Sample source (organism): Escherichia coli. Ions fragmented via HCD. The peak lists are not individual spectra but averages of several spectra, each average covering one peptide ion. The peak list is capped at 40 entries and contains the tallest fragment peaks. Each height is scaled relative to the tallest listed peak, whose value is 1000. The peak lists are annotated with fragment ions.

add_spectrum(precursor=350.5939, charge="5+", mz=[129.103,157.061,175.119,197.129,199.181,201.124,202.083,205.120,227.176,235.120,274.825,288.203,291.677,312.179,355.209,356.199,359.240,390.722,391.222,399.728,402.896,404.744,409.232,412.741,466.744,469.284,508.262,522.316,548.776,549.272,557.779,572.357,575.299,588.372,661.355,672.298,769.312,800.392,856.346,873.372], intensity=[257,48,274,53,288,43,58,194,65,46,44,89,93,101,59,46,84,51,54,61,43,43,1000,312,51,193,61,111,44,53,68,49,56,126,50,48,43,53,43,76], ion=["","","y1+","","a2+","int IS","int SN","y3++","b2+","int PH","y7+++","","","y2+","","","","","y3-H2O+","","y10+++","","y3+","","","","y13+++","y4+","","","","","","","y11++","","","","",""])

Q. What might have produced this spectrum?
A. LISNDLRDGDKLPHR (0.99)

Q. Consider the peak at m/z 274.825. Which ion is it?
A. It is y7+++ at m/z 274.825: the last 7 residues (GDKLPHR), charge 3+.

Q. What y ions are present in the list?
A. y1, y2, y3, y4, y7, y10, y11 and y13.

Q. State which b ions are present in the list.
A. b2.

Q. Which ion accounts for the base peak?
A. The m/z 409.232 peak is y3+, meaning the last 3 residues (PHR), charge 1+.